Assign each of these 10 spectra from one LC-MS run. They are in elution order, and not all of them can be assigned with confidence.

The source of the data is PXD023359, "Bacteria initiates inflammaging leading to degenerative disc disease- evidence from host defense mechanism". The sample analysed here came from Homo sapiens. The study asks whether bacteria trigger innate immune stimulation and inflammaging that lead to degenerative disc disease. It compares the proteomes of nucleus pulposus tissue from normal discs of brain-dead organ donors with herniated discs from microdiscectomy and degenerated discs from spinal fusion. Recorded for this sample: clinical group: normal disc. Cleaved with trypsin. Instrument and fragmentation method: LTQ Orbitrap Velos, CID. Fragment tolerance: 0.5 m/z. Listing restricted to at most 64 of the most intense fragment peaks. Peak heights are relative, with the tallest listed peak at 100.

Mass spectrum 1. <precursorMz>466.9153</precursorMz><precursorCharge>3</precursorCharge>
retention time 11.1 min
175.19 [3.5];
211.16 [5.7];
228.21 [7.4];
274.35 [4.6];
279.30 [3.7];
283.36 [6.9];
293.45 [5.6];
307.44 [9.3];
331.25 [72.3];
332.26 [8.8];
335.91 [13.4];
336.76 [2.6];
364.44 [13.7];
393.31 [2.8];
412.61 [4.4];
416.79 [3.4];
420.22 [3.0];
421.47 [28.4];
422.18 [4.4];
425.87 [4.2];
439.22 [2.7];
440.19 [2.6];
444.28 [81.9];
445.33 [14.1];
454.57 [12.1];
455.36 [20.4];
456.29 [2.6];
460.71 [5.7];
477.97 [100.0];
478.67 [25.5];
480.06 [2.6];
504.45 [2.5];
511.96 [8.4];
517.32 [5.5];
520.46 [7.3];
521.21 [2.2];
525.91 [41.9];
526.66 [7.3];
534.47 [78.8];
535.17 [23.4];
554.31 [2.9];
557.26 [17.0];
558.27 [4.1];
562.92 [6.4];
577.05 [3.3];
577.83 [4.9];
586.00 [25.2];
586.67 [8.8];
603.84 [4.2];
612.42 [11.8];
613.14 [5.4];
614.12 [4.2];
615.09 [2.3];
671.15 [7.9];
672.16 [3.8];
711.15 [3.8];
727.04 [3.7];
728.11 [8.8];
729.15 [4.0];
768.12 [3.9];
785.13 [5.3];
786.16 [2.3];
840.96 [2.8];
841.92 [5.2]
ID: ARPNC[Propionamide]GGNLLGVR picked at isotope +1 (toss-up, 60%); or ARPNC[Propionamide]GGN[Deamidated]LLGVR (long shot, 15%); or ARPN[Deamidated]C[Propionamide]GGNLLGVR (long shot, 15%)
Observed mass: 1397.724 Da (M+1 peak)
Explained peaks under the best match: 175.19 is y1 +R, 331.25 is y3 +GV, 444.28 is y4 +L, 557.26 is y5 +L, 393.31 is y8 2+ +GGN, 586.00 is y11 2+ +PNC[Propionamide], 228.21 is b2 +AR, 439.22 is b4 +PN, 613.14 is b5 +C[Propionamide], 307.44 is b5 2+, 421.47 is b8 2+ +GGN, 477.97 is b9 2+ +L, 534.47 is b10 2+ +L, 562.92 is b11 2+ +G, 612.42 is b12 2+ +V, 422.18 is b4-NH3, 335.91 is b6 2+ or y6 2+, 364.44 is b7 2+ or y7 2+, 445.33 is y4 13C, 558.27 is y5 13C

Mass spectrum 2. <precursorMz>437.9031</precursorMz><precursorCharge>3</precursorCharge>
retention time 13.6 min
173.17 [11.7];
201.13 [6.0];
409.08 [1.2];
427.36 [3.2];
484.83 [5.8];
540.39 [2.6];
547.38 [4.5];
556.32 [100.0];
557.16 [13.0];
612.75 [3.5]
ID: SLE[Methyl]DLQLTHNK (long shot, 35%)
Observed mass: 1310.687 Da
Explained peaks: 427.36 is y7 2+, 484.83 is y8 2+ +D, 556.32 is y9 2+ +E[Methyl], 612.75 is y10 2+ +L, 201.13 is b2 +SL, 547.38 is y9-H2O 2+, 173.17 is a2

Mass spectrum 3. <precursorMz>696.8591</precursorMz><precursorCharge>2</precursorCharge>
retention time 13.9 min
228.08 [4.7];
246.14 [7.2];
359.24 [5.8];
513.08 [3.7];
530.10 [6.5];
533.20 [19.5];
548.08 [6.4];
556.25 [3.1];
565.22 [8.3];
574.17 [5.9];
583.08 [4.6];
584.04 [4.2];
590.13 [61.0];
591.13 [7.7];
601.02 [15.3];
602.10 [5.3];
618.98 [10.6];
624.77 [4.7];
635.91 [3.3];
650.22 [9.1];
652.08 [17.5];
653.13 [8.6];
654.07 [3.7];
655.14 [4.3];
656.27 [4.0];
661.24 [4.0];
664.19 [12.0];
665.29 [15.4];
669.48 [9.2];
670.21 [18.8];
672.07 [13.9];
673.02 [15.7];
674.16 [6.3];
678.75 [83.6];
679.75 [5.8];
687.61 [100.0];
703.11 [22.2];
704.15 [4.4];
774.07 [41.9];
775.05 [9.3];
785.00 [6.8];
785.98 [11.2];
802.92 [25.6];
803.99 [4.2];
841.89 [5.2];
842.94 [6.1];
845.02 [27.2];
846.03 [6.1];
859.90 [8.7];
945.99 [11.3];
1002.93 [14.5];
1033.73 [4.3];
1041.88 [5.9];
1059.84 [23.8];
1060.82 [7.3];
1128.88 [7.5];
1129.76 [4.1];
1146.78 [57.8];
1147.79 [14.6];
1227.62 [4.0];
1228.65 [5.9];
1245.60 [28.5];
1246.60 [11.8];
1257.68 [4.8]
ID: [Carbamidomethyl]-STSGGTAALGC[Propionamide]LVK (toss-up, 60%)
Observed mass: 1391.704 Da
Explained peaks: 359.24 is y3 +LVK, 533.20 is y4 +C[Propionamide], 590.13 is y5 +G, 703.11 is y6 +L, 774.07 is y7 +A, 845.02 is y8 +A, 624.77 is y13 2+, 548.08 is b6, 618.98 is b7 +A, 802.92 is b9 +AL, 565.22 is y12-H2O 2+, 530.10 is b6-H2O, 601.02 is b7-H2O, 672.07 is b8-H2O, 687.61 is parent-H2O 2+, 602.10 is b7-H2O 13C, 704.15 is y6 13C, 775.05 is y7 13C, 803.99 is b9 13C, 846.03 is y8 13C

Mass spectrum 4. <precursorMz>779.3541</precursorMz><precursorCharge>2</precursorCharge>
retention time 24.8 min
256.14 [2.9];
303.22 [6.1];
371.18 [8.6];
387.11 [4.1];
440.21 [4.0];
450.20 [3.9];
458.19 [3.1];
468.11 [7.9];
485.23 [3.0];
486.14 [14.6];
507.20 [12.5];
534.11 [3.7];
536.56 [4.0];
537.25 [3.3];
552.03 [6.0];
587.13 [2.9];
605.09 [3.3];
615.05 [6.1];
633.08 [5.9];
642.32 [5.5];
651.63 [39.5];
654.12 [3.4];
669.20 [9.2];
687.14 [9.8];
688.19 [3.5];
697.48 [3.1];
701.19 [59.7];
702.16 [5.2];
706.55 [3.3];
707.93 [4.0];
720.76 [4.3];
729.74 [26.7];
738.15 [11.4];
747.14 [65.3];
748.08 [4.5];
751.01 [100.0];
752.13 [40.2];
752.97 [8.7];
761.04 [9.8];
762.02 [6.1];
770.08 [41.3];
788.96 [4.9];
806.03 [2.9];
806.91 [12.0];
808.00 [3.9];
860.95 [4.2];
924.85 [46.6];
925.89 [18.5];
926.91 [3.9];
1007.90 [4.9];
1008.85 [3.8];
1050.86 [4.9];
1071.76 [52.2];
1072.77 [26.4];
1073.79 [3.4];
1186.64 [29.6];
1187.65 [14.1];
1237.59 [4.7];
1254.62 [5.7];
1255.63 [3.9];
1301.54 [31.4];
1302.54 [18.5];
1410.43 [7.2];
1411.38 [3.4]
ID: VGVN[Deamidated]DFC[Propionamide]PM[Oxidation]GFGVK (very likely, 95%)
Observed mass: 1556.694 Da
Explained peaks: 303.22 is y3 +GVK, 450.20 is y4 +F, 507.20 is y5 +G, 654.12 is y6 +M[Oxidation], 751.01 is y7 +P, 651.63 is y11 2+, 701.19 is y12 2+ +V, 729.74 is y13 2+ +G, 256.14 is b3 +VGV, 371.18 is b4 +N[Deamidated], 486.14 is b5 +D, 633.08 is b6 +F, 468.11 is b5-H2O, 1237.59 is b11-H2O, 458.19 is a5, 770.08 is parent-H2O 2+, 752.13 is y7 13C

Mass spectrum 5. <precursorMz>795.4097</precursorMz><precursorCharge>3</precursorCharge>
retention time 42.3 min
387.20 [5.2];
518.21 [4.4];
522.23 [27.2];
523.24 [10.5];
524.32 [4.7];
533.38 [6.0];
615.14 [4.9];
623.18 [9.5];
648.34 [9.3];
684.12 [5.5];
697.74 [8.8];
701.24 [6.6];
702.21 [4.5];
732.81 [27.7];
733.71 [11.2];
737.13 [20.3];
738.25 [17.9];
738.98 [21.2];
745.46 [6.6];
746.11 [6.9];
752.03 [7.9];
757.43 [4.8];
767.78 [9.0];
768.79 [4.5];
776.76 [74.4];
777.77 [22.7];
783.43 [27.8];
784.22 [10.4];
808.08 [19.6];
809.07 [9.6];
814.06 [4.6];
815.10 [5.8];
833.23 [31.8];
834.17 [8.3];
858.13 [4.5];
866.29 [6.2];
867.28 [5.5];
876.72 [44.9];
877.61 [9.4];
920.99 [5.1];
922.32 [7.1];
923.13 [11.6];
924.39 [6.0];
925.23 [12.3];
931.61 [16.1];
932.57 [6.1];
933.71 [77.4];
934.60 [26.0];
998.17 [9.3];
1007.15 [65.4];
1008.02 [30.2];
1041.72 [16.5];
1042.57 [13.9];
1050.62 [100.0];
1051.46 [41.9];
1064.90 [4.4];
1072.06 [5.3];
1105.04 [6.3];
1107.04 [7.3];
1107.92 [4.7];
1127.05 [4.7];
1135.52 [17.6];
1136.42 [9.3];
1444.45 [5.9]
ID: LGLSFNSISAVDN[Deamidated]GSLANTPHLR (toss-up, 60%); or LGLSFNSISAVDNGSLANTPHLR picked at isotope +1 (long shot, 35%); or LGLSFNSISAVDNGSLAN[Deamidated]TPHLR (long shot, 5%)
Observed mass: 2383.207 Da
Explained peaks under the best match: 522.23 is y4, 623.18 is y5 +T, 737.13 is y6 +N, 808.08 is y7 +A, 533.38 is y10 2+ +GSL, 648.34 is y12 2+ +DN[Deamidated], 697.74 is y13 2+ +V, 776.76 is y15 2+ +SA, 833.23 is y16 2+ +I, 876.72 is y17 2+ +S, 933.71 is y18 2+ +N, 1007.15 is y19 2+ +F, 1050.62 is y20 2+ +S, 931.61 is b19 2+, 767.78 is y15-H2O 2+, 1127.05 is y22-H2O 2+, 615.14 is b6-NH3, 523.24 is y4 13C, 809.07 is y7 13C

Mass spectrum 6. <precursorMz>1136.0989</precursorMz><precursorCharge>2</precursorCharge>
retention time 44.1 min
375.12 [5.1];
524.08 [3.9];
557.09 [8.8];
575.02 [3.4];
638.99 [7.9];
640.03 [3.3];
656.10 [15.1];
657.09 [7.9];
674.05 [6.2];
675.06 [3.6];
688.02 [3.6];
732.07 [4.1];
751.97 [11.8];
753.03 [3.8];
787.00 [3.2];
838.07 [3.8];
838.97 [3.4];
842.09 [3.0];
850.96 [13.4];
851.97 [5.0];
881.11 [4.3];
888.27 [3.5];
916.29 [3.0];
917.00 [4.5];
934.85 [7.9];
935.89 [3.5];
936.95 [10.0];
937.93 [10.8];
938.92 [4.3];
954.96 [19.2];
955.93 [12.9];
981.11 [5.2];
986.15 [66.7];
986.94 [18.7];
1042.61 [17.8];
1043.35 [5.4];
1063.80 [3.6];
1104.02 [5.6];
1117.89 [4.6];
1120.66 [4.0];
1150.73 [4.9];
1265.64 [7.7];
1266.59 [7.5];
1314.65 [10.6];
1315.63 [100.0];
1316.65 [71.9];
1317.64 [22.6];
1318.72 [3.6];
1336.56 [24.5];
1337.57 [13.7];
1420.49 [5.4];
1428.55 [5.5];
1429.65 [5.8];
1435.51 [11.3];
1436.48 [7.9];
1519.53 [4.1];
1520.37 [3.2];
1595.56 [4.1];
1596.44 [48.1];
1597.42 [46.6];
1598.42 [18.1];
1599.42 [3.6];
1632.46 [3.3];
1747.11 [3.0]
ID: not identified
Observed mass: 2270.183 Da

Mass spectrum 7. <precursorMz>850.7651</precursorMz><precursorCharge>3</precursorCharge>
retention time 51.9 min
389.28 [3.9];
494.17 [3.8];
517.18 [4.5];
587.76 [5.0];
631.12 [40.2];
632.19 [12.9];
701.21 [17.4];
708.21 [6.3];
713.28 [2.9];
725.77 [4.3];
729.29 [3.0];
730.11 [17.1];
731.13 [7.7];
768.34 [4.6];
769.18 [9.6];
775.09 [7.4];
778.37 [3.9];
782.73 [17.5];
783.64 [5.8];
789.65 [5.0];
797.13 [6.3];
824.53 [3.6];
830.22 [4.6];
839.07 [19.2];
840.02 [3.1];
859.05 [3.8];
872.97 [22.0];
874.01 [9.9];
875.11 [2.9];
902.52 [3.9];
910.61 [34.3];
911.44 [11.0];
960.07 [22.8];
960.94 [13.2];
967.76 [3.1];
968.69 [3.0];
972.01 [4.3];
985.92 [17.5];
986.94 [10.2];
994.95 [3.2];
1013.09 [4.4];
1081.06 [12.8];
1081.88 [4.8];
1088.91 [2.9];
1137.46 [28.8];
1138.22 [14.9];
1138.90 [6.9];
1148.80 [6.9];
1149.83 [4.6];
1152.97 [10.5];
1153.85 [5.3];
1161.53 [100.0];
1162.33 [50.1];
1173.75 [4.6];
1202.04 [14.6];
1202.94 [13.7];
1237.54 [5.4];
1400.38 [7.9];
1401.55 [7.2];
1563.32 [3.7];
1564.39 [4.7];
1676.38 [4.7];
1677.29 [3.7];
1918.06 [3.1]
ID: NIPTVNENLENYYLE[Methyl]VNQLEK (very likely, 90%)
Observed mass: 2549.273 Da
Explained peaks: 517.18 is y4, 631.12 is y5 +N, 730.11 is y6 +V, 872.97 is y7 +E[Methyl], 778.37 is y12 2+, 768.34 is b7, 701.21 is b12 2+, 1564.39 is b13 +Y, 782.73 is b13 2+, 839.07 is b14 2+ +L, 910.61 is b15 2+ +E[Methyl], 960.07 is b16 2+ +V, 1081.06 is b18 2+ +NQ, 769.18 is y12-H2O 2+, 1152.97 is y19-H2O 2+, 830.22 is b14-H2O 2+, 632.19 is y5 13C, 731.13 is y6 13C, 874.01 is y7 13C

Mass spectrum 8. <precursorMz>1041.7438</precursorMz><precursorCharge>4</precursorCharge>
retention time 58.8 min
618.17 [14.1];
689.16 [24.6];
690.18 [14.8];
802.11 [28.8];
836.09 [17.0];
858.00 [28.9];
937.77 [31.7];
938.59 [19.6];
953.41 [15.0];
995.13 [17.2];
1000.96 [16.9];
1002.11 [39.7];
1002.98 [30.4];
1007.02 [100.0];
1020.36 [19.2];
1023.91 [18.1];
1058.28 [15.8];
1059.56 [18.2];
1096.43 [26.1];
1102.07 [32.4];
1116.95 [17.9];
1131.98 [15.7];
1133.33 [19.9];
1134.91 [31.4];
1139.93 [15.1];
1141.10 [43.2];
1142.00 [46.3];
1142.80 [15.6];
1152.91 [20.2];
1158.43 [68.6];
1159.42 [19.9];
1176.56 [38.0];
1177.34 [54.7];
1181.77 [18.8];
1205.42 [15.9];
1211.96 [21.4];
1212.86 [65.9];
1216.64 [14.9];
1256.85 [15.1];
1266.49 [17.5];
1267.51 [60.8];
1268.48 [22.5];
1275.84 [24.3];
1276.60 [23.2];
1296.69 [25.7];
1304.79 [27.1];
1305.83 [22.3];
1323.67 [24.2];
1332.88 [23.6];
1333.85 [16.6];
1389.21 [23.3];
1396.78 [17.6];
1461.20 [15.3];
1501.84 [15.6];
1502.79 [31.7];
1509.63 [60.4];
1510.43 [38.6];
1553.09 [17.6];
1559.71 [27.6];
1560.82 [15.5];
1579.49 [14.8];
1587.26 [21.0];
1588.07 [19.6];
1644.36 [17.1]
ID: QLAEEEPMDTDQGNSMLSAIQSEVAKNQMLIEEEVQK picked at isotope +1 (long shot, 30%)
Observed mass: 4162.946 Da (M+1 peak)
Explained peaks: 1559.71 is y13, 1002.11 is y17 2+

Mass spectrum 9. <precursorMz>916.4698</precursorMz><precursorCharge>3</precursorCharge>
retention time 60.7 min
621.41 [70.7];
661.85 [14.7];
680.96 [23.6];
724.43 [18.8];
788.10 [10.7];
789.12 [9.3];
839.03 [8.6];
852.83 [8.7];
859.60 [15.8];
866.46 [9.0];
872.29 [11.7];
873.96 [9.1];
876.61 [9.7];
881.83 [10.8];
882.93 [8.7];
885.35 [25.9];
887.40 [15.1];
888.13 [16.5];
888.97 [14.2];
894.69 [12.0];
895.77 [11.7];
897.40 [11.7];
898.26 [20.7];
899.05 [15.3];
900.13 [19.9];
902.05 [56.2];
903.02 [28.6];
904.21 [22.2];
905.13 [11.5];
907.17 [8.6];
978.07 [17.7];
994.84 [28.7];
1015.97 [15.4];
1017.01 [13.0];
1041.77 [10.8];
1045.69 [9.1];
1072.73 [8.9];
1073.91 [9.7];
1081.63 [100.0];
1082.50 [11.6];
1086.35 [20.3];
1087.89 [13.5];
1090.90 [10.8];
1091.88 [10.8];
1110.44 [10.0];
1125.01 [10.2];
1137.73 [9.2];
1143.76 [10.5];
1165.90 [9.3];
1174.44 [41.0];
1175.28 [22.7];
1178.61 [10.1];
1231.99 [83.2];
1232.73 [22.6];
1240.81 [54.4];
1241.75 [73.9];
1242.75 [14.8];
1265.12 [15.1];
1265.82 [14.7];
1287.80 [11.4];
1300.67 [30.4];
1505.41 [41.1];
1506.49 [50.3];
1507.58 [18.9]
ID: WLYLSENALSSLQPGALDDVENLAK picked at isotope +1 (likely, 80%)
Observed mass: 2746.388 Da (M+1 peak)
Explained peaks: 788.10 is y7, 621.41 is y12 2+, 885.35 is y17 2+, 978.07 is y19 2+ +NA, 1505.41 is b13, 1265.12 is b23 2+, 1300.67 is b24 2+ +A, 888.13 is b7-H2O

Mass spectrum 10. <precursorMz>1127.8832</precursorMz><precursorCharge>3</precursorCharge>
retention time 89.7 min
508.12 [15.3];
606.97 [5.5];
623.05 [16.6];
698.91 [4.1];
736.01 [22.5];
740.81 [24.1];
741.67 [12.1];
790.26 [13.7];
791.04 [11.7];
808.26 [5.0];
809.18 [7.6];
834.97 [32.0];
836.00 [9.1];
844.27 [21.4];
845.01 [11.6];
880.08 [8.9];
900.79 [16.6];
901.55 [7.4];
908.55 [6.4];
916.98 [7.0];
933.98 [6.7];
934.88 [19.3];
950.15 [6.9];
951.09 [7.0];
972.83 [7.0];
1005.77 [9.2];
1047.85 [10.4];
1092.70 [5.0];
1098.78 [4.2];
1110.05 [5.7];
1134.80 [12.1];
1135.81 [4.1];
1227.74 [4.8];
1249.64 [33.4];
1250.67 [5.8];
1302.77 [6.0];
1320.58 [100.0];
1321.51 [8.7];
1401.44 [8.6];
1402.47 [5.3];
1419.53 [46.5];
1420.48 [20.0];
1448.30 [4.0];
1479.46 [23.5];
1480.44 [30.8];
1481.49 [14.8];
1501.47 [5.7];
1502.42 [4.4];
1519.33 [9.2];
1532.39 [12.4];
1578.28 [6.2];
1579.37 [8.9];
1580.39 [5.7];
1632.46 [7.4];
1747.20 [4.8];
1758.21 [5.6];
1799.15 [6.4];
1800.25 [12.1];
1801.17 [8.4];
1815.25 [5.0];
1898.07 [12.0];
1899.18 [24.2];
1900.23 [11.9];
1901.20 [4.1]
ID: ILDEEVFEGDVQELAIVPGVQAAYESC[Propionamide]EQK picked at isotope +2 (long shot, 35%)
Observed mass: 3380.628 Da (M+2 peak)
Explained peaks: 1227.74 is y10, 1480.44 is y13 +PGV, 740.81 is y13 2+, 790.26 is y14 2+ +V, 844.27 is b15 2+, 900.79 is b16 2+ +I, 1401.44 is b26 2+, 1481.49 is y13 13C